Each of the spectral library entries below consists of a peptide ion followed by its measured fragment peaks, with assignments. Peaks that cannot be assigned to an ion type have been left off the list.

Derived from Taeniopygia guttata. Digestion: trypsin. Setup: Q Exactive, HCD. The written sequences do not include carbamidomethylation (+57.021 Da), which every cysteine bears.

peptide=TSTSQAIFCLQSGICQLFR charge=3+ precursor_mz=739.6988
158.093 13 y(1)-NH3+
171.076 13 b(2)-H2O+
175.119 89 y(1)+
322.187 33 y(2)+
421.189 30 int(IFC)
563.334 11 y(4)+
576.264 22 b(6)+
723.361 48 y(5)+
836.447 34 y(6)+
893.463 69 y(7)+
980.502 100 y(8)+
1091.527 14 b(10)-H2O+
1108.544 43 y(9)+
1221.637 11 y(10)+
1222.646 13 y(10)+ isotope
Estimated confidence: high